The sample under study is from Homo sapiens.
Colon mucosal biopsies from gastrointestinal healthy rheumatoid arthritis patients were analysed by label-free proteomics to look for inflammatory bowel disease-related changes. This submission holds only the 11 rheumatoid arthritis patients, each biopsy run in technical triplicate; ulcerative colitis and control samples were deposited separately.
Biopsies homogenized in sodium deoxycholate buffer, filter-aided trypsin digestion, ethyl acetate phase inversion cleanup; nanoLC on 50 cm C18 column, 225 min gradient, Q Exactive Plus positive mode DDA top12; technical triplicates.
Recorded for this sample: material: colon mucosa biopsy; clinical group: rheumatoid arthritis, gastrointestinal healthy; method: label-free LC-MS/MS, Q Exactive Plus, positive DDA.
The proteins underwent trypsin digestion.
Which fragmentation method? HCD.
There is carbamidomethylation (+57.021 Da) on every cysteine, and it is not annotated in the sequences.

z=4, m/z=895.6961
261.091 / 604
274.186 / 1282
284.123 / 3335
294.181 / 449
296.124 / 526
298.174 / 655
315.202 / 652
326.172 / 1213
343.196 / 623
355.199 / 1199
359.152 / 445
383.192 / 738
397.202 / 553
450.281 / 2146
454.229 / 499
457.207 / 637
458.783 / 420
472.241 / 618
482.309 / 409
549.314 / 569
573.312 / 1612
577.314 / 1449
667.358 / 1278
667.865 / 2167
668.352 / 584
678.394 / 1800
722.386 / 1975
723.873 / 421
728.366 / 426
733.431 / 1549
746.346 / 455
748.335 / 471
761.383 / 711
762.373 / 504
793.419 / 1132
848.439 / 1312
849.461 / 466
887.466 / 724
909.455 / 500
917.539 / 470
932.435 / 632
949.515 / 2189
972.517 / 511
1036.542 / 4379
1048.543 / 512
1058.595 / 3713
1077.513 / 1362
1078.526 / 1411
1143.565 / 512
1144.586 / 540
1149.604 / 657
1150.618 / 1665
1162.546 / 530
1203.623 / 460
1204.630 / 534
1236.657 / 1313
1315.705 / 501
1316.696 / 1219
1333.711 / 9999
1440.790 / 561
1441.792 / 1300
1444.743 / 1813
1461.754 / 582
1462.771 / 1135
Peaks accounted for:
m/z 261.091: int(ME)
m/z 284.123: int(EGP)
m/z 298.174: int(PSI)
m/z 315.202: a4
m/z 326.172: int(PEV)
m/z 343.196: b4
m/z 383.192: int(GPEV)
m/z 450.281: y3
m/z 454.229: b5-H2O
m/z 472.241: b5
m/z 667.358: y12^2
m/z 678.394: y5
m/z 722.386: y13-H2O^2
m/z 793.419: y6
m/z 909.455: y24^3
m/z 949.515: y8
m/z 1036.542: y9
m/z 1236.657: y11
m/z 1315.705: y12-H2O
m/z 1333.711: y12
m/z 1444.743: y13-NH3
Suggested sequence: TGALEGPEVDGFVKDMMELVQPSISGVDLDKFR - 90%
Backbone bonds with an ion: 10 of 32 | Stretches of unproven order: T1-L4, G6-V9, D10-Q21, S23-I24, G26-V27, L29-D30, K31-R33